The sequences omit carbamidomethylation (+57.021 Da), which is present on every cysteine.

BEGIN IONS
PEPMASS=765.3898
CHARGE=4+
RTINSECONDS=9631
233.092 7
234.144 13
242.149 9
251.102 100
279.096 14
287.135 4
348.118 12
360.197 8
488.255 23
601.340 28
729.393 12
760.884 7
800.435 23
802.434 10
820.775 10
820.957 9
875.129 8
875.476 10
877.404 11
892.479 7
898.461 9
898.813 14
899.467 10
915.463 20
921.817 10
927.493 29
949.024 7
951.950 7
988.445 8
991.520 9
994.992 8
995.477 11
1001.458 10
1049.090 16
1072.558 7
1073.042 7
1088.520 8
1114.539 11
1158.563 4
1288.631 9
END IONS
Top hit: DYSAYYRQIEELRSQIKDAQLQNAR
Probability: 90%
Mods: none | Molecular formula: C132H208N40O44 | Calculated mass: 3057.5268 Da | Precursor mass error: +1.1 ppm | Backbone bonds with an ion: 10 of 24
Ions assigned: 242.149: int(QI) | 251.102: a2 | 279.096: b2 | 348.118: b3-18 | 360.197: y3 | 488.255: y4 | 601.340: y5 | 729.393: y6 | 760.884: p-18^4 | 800.435: y7 | 820.957: y14^2 | 898.461: y22^3 | 915.463: y8 | 927.493: y23^3 | 951.950: b15^2

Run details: The sample is from Homo sapiens. Colon mucosal biopsies from gastrointestinal healthy rheumatoid arthritis patients were analysed by label-free proteomics to look for inflammatory bowel disease-related changes. This submission holds only the 11 rheumatoid arthritis patients, each biopsy run in technical triplicate; ulcerative colitis and control samples were deposited separately. Sample conditions: material: colon mucosa biopsy; clinical group: rheumatoid arthritis, gastrointestinal healthy; method: label-free LC-MS/MS, Q Exactive Plus, positive DDA. Enzymatic digestion was performed using trypsin. The peptide ions were fragmented by HCD.